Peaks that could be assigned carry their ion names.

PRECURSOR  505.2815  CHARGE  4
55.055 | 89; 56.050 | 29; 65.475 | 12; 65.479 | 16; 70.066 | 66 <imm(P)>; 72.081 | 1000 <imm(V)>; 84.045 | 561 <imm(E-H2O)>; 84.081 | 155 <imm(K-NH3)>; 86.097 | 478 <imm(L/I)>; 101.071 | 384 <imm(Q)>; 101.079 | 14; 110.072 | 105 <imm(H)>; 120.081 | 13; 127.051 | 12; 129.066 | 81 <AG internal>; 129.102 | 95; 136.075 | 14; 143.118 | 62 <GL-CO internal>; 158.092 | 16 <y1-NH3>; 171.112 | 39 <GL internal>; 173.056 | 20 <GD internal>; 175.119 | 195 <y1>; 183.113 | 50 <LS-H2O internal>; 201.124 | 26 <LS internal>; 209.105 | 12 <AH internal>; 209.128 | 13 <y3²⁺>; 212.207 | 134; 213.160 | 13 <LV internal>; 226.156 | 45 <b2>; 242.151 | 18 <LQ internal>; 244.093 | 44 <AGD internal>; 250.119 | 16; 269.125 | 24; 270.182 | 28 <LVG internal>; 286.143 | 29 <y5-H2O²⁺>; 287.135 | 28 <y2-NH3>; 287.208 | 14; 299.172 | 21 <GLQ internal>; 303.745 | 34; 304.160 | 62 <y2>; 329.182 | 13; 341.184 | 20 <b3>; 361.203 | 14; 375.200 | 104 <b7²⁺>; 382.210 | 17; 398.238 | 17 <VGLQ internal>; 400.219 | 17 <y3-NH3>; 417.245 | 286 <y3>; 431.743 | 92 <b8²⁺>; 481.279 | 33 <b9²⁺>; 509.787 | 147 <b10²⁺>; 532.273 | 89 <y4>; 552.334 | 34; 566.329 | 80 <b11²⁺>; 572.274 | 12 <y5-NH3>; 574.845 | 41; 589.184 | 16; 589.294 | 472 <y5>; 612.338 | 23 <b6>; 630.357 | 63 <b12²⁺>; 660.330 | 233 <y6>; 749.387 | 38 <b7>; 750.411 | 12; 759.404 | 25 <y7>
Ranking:
- KPDLSAHLVGLQVAGDLER (confidence 99%)
Elemental formula: C88H148N26O28
Calculated mass: 2017.0956 Da
Bond coverage: 15 of 18
From protein: Small ribosomal subunit protein uS3 (rpsC, A0A3F3H220)
Position in protein: 116-134
Protein's organism: Fructobacillus tropaeoli
Stretches of unproven order: K1-P2, L4-A6

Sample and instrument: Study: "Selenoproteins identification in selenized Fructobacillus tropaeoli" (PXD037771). The sample comes from Fructobacillus tropaeoli. The sample: strain: CRL 2034; material: cell-free extract; medium: MRSf; time: 24 h growth; extract: size-exclusion chromatography selenium peak fraction, trypsin digest. Cleaved with trypsin. Instrument used: Q Exactive HF. Fragmentation used: HCD.